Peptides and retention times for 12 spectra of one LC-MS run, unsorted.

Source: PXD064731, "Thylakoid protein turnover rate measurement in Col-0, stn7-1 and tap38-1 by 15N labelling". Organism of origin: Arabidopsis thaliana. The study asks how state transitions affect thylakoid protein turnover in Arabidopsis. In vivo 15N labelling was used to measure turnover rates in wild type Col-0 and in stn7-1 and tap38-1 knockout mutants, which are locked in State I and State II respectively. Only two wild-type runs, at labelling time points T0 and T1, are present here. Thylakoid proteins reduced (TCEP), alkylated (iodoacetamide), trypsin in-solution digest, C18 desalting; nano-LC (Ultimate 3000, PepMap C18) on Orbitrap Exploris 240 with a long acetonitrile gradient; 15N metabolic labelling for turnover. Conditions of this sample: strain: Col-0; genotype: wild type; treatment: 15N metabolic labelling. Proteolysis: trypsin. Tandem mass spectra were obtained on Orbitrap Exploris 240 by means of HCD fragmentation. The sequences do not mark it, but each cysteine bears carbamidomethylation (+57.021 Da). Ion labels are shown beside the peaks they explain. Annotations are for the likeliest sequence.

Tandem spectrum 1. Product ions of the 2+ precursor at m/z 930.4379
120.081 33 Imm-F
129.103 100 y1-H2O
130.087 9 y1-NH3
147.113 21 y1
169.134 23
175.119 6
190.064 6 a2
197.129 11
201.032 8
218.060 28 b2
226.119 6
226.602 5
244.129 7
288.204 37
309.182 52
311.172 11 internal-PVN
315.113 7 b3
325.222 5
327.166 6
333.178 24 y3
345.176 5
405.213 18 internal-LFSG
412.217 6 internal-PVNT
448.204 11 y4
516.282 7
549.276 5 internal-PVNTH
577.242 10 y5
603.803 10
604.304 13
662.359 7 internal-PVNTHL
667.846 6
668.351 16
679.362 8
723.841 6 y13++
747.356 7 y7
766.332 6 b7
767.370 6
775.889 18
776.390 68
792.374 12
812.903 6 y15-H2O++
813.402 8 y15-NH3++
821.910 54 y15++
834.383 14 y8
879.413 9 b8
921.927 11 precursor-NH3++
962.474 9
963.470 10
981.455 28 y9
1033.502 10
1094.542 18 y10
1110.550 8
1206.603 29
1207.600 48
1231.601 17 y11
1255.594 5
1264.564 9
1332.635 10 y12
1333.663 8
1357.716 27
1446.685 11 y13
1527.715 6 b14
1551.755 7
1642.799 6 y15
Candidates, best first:
  GCPVNTHLFSGIEDGEK: 99%
RT: 36.2 min

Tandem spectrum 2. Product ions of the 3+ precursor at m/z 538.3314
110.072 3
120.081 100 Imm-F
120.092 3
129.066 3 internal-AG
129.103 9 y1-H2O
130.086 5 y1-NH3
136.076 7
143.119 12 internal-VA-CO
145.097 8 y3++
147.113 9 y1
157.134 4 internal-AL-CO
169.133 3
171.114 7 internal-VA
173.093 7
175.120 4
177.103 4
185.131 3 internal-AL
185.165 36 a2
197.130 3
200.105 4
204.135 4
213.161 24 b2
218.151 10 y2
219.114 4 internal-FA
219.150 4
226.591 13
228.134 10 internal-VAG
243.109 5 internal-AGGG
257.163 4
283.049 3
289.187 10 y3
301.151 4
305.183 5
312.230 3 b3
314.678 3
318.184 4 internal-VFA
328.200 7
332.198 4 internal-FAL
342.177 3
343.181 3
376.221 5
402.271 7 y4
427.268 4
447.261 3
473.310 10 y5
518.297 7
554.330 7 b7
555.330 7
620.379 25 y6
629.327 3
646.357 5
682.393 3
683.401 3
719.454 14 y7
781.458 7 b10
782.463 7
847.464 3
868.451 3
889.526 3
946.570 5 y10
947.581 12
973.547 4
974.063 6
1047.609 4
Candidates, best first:
  VLVAGGGIGGLVFALAAK: 99%
RT: 81.0 min

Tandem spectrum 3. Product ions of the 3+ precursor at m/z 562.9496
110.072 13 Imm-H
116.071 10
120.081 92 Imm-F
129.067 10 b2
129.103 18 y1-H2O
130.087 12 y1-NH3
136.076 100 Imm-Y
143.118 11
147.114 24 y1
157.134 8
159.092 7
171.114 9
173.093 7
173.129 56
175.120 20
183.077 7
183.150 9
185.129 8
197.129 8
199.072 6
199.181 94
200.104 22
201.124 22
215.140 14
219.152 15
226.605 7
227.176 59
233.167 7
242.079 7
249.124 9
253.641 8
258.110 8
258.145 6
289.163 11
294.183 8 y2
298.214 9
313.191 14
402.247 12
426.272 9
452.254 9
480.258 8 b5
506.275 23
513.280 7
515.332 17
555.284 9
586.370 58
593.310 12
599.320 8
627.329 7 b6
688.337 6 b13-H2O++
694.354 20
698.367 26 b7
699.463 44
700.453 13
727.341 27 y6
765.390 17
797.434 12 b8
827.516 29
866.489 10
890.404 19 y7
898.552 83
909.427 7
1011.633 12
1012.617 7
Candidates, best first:
  AGTHIFAVYGDNFFK: 99%
Further peaks fit a co-eluting peptide: ILAQIALLNR, 2+, precursor 562.86. Ions: y1 175.12, b2 227.18, y2 289.16, b3 298.21, y3 402.25, b4 426.27, y4 515.33, y5 586.37, y7 827.52, y8 898.55, y9 1011.63
RT: 51.3 min

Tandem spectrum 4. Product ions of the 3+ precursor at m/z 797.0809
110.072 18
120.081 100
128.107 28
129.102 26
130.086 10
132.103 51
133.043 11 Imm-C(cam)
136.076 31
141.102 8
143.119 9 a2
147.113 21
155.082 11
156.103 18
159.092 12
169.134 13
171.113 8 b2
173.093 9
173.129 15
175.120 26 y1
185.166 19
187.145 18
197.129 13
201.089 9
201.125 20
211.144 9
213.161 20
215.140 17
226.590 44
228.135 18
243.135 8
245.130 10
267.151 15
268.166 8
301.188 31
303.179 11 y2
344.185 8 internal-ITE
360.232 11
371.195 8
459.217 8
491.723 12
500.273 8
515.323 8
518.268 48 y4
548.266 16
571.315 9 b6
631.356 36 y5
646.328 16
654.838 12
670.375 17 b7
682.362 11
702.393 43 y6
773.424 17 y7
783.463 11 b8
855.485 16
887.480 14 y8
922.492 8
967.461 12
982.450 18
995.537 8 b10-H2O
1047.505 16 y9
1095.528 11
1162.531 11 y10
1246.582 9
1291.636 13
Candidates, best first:
  LGISAEVITELTDCNAALSQQR: 99%
RT: 73.3 min

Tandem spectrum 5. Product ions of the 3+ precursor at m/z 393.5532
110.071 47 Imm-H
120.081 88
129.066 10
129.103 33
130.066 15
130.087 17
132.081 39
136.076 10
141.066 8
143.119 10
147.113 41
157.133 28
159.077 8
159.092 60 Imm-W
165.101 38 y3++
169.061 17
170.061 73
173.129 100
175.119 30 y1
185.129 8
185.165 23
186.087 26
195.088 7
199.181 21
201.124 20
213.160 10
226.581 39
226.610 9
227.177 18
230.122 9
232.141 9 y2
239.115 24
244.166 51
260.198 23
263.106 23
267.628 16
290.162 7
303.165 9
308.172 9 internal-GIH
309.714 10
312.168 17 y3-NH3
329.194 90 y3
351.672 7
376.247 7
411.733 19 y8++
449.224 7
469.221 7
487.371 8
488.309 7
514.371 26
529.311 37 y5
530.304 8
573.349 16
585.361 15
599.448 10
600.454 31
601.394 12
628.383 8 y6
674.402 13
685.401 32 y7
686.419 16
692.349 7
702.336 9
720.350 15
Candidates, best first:
  WGIHGVSLPGR: 99%
RT: 36.5 min

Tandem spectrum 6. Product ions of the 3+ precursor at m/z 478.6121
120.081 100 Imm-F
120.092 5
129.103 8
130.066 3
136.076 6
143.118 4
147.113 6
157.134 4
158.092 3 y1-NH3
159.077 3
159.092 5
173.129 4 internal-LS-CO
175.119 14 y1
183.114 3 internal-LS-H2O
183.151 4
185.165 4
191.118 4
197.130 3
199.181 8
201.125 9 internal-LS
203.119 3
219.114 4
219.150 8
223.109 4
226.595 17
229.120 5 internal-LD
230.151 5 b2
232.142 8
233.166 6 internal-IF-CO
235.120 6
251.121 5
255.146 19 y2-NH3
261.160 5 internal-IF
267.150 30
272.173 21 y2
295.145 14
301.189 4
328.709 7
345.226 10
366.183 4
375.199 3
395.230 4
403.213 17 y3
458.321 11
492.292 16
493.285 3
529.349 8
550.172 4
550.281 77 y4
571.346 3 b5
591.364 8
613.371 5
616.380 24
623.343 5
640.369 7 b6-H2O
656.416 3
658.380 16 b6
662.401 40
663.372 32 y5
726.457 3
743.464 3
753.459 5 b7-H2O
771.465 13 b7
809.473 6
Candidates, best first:
  TKLDLSIIFMPR: 99%
Further peaks fit a co-eluting peptide: FFAVGLFR, 2+, precursor 478.77. Ions: b2 295.15, b3 366.18, y4 492.29, y5 591.36, y6 662.40, y7 809.47
RT: 63.4 min

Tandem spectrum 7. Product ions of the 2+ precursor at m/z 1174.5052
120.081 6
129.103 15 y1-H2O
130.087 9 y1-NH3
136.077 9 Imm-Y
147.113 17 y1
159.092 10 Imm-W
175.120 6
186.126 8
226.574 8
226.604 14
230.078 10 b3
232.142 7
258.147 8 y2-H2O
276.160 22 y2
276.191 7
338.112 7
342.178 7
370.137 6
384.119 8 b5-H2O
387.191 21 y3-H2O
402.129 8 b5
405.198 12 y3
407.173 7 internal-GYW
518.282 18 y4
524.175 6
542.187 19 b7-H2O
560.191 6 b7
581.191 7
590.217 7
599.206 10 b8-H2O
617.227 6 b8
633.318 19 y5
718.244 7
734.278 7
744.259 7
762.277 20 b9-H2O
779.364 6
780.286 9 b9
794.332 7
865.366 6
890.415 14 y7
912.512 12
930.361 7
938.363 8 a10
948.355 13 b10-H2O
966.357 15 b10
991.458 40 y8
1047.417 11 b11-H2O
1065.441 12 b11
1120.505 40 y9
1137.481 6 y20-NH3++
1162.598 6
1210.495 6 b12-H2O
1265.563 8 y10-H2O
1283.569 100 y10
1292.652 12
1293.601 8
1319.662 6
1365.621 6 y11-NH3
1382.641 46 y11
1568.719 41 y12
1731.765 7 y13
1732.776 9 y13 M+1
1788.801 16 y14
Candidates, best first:
  GDGGDGTGYWVYETQEDIEEK: 99%
RT: 53.4 min

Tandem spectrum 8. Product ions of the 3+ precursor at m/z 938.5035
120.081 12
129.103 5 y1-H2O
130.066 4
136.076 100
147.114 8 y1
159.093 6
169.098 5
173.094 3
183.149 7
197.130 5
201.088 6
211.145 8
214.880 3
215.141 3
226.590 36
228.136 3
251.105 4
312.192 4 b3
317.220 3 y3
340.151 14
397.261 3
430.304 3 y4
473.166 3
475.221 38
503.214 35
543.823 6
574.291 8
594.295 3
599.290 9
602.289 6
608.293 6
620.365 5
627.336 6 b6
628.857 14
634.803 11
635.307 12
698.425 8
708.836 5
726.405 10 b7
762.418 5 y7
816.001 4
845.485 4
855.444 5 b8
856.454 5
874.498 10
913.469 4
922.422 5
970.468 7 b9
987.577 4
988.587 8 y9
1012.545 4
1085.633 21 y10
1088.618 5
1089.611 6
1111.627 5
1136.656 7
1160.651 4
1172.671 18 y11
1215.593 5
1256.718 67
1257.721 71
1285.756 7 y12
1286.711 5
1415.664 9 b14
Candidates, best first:
  TPISDLVEDSGTAEILSPLLSNMLAVK: 99%
RT: 102.3 min

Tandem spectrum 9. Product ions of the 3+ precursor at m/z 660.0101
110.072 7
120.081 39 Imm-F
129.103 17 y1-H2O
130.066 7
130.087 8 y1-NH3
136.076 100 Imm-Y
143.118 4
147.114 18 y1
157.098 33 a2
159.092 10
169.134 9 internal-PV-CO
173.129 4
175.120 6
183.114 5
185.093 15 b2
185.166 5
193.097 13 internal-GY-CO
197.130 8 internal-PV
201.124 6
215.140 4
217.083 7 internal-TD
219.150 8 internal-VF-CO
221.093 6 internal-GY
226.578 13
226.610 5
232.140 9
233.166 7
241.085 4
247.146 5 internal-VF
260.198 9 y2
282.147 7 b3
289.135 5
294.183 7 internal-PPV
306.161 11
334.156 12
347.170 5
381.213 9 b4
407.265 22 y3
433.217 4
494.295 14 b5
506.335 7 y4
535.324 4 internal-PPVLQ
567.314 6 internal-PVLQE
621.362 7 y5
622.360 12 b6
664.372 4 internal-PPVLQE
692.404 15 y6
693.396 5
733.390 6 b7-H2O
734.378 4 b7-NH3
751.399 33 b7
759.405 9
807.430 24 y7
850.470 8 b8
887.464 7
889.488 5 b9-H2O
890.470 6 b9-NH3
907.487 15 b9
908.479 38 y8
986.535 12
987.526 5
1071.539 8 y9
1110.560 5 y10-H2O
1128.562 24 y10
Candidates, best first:
  SPPVLQEVGYTDADVFIK: 99%
RT: 64.3 min

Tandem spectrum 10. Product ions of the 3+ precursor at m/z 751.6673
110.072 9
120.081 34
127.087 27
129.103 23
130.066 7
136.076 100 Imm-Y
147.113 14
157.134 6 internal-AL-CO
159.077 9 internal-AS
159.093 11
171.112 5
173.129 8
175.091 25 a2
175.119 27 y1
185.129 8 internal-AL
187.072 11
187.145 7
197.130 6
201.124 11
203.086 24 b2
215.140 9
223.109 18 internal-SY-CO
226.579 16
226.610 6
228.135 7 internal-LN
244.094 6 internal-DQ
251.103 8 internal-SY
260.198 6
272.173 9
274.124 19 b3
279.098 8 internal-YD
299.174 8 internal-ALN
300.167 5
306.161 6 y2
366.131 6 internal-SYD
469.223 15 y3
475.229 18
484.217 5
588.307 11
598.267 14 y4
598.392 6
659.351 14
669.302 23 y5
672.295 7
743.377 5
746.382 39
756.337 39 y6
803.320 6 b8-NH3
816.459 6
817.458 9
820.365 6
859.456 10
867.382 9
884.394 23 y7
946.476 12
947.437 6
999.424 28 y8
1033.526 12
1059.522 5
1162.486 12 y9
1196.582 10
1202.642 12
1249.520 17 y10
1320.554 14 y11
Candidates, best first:
  AMALNMGMLASYDQSAEYMR: 99%
RT: 67.9 min

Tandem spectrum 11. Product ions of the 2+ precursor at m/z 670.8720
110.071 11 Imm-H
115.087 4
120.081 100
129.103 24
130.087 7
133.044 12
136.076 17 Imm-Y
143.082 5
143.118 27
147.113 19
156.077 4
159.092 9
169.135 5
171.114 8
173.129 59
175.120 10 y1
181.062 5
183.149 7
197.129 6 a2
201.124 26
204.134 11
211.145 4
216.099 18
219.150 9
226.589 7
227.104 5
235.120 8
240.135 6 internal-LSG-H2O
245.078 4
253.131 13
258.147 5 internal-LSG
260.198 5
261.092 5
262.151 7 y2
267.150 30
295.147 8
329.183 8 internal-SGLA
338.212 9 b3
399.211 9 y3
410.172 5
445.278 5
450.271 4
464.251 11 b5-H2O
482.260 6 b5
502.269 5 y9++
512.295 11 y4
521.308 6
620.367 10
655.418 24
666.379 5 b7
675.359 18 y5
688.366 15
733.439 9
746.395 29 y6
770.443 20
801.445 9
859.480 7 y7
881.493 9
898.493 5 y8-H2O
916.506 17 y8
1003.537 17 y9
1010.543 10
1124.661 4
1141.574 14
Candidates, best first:
  (pyro)-QILSGLAYLHSR: 99%
RT: 60.5 min

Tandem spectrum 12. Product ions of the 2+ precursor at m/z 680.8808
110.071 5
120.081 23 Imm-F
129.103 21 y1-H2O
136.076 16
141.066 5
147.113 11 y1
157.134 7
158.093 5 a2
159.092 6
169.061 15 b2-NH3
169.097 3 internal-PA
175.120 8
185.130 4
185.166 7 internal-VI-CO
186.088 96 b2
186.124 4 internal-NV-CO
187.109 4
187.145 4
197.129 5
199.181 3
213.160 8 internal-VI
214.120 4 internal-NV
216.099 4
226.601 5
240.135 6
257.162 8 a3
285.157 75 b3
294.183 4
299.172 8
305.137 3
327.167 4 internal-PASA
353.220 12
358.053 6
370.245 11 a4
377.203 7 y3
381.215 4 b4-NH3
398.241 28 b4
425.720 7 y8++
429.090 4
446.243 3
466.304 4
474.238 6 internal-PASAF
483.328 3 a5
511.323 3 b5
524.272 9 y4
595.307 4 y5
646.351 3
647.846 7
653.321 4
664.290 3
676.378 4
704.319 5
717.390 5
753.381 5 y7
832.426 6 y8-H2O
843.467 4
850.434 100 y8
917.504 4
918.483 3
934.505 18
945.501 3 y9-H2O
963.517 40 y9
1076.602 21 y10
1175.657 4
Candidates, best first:
  ANVILPASAFTEK: 99%
RT: 45.4 min